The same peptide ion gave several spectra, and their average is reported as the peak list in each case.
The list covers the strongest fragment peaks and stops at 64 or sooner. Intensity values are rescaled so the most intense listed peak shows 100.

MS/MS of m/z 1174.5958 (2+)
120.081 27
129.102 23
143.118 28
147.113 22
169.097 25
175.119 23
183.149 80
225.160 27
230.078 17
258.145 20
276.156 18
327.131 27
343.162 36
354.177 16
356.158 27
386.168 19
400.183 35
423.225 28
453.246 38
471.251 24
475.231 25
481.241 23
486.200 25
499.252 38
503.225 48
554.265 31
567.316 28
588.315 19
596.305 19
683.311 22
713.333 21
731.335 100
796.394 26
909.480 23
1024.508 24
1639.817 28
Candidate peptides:
- VGIGGDPIPGSNFIDILEMFEK (confidence 99%)
Mods: none
Formula: C107H166N24O33S
Theoretical neutral mass: 2347.1770 Da
Peaks accounted for: Imm-F at 120.08, a2 at 129.10, y1 at 147.11, internal-GGD at 230.08, y2-H2O at 258.15, y2 at 276.16, internal-GGDP at 327.13, internal-IGGD at 343.16, internal-PGSN at 356.16, y3 at 423.23, a6 at 471.25, b6-H2O at 481.24, b6 at 499.25, internal-PGSNF at 503.23, y4 at 554.27, b7 at 596.31, y5 at 683.31, y6 at 796.39, y7 at 909.48, y8 at 1024.51, y14 at 1639.82

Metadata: The sample was sourced from Escherichia coli. Precursor fragmentation: HCD.